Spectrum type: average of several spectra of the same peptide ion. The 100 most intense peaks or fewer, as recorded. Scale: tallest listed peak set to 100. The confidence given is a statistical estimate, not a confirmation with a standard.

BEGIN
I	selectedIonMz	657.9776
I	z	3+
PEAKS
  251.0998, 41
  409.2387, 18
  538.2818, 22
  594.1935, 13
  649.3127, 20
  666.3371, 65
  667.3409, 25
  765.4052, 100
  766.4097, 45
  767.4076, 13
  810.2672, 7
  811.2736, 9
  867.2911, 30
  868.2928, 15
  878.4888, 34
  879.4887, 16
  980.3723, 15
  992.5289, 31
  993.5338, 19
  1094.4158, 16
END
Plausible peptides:
1. DYGEESEGLNIVQEYVK [0.99]
Theoretical neutral mass: 1970.9109 Da
Bonds covered: 9 of 16
Order taken from the database: D1-E5, S6-E7, Y15-K17
Matched peaks: y6 (765.4052) | y5 (666.3371) | y6 isotope (766.4097) | a2 (251.0998) | y7 (878.4888) | y8 (992.5289) | b8 (867.2911) | y5 isotope (667.3409) | y4 (538.2818) | y5-NH3 (649.3127) | y8 isotope (993.5338) | y3 (409.2387) | y7 isotope (879.4887) | b10 (1094.4158) | b8 isotope (868.2928) | b9 (980.3723) | b5 (594.1935) | y6 2nd isotope (767.4076) | b7 (810.2672)

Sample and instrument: The sample material stems from Zea mays. Fragmentation | CID.